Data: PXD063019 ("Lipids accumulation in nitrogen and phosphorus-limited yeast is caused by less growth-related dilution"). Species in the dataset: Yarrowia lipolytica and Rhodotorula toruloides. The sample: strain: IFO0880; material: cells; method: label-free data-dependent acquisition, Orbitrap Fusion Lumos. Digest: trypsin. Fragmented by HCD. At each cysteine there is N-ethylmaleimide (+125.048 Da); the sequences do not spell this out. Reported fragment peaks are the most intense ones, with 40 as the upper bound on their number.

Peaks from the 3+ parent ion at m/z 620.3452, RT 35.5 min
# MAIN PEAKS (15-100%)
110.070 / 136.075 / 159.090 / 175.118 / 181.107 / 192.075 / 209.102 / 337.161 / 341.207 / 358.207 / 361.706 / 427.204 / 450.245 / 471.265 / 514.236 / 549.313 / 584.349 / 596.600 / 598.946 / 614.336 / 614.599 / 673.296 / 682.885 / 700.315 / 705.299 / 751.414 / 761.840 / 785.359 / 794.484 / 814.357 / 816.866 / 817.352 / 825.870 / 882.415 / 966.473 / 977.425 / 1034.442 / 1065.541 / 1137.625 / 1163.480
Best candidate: RTNVIPIVEDARHPNK
ID confidence: 99%
Lower-ranked matches: nothing close
Mods: none
Chemical formula: C80H135N27O24
Calculated monoisotopic mass: 1858.0173 Da
Precursor mass error: -1.9 ppm
Explained intensity: 30%
Bonds covered: 8 of 15
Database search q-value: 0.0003
Neutral mass: 1858.014 Da
Order not shown by the fragments: R1-V4, E9-D10, A11-R12, P14-K16
Marked peaks:
358.207 → y3
361.706 → y6^2+
966.473 → y8
1065.541 → y9
471.265 → b4
584.349 → b5
341.207 → b6^2+
794.484 → b7
1137.625 → b10
682.885 → b12^2+
751.414 → b13^2+
614.336 → precursor-18^3+
110.070 → imm(H)
Likely co-fragmented peptide: AHQLVM[Oxidation]EGYNWSHDR, charge 3, m/z 620.28; its peaks: y1 175.118, b2 209.102, b3 337.161, y3 427.204, b4 450.245, y4 514.236, b5 549.313, y5 700.315, y6 814.357, b8 882.415, y7 977.425, y8 1034.442, y9 1163.480